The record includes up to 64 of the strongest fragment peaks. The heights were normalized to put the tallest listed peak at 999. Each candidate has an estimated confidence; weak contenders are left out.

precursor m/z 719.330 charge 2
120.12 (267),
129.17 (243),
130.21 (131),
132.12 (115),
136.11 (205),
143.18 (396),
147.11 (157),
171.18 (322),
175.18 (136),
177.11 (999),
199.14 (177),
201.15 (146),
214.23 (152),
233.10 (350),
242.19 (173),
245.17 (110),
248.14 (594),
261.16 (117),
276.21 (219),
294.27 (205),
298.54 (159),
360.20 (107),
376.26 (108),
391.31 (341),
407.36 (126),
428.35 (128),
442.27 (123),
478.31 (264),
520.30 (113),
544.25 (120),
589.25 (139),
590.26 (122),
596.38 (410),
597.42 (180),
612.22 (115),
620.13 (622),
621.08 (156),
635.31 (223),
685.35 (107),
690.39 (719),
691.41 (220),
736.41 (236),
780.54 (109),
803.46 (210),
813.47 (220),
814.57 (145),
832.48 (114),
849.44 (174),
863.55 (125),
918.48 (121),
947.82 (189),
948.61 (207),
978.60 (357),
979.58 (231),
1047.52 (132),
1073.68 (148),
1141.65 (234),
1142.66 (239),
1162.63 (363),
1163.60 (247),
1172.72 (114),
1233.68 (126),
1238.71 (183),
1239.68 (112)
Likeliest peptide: (+57.02)-FADEDIPDSPFK
Confidence in the match: more likely than not
Ions assigned:
ion	m/z
y1	147.11
y2	294.27
y3	391.31
y4	478.31
y6	690.39
y7	803.46
y8	918.48
y10	1162.63
y11	1233.68
b2	276.21
b4	520.30
b5	635.31
y1-H2O	129.17
a1	177.11
a2	248.14
y9 or b9	1047.52
Imm-F	120.12
y6 M+1	691.41
y10 M+1	1163.60

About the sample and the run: Taxon: Exaiptasia diaphana. Proteolysis was carried out with trypsin. The mass spectrometer used was Orbitrap Fusion Lumos, with HCD as the fragmentation method. Fragment masses are of low resolution, good to about 0.5 m/z.